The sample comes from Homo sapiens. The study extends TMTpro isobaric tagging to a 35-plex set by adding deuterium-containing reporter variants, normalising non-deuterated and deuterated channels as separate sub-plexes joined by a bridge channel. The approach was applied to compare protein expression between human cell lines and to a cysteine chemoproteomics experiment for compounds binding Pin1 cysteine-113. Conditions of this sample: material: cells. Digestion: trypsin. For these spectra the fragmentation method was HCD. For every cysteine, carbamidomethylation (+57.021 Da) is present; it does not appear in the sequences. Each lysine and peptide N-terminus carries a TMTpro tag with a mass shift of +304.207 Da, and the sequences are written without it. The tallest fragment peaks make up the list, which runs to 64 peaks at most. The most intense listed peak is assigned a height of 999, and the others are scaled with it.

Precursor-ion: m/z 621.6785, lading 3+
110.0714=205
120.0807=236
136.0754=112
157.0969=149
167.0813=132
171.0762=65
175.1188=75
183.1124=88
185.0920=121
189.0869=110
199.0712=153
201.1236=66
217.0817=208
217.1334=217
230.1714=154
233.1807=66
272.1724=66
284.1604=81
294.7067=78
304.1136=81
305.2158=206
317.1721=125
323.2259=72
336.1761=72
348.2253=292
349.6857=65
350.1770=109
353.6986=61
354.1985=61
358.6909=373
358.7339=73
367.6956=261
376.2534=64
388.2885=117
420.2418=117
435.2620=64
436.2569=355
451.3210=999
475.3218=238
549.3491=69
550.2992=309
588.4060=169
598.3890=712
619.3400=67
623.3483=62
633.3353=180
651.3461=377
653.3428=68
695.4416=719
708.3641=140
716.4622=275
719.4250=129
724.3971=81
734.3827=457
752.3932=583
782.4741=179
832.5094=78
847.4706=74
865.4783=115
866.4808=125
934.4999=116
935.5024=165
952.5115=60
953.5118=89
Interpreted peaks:
451.3210: y1
598.3890: y2
695.4416: y3
348.2253: y3++
782.4741: y4
436.2569: b1
550.2992: b2
651.3461: b3
752.3932: b4
865.4783: b5
952.5115: b6
633.3353: b3-H2O
734.3827: b4-H2O
847.4706: b5-H2O
934.4999: b6-H2O
623.3483: a3
724.3971: a4
157.0969: internal-SP-CO
167.0813: internal-SP-H2O
183.1124: internal-LS-H2O
185.0920: internal-SP
189.0869: internal-SE-CO
199.0712: internal-SE-H2O
201.1236: internal-LS
217.0817: internal-SE
304.1136: internal-SES
120.0807: imm F
305.2158: intact tag
866.4808: b5 isotope
Putative peptide: MNTTLSESPFK
Certainty: 99%
Alternative assignments: n/a
Modified residues: only the fixed ones
Precursor mass error: +1.7 ppm
Intensity explained: 63%
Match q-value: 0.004
Source protein: Inorganic pyrophosphatase (PPA1, Q15181)
Location: 243-253
Cleavage: one end was not made by the enzyme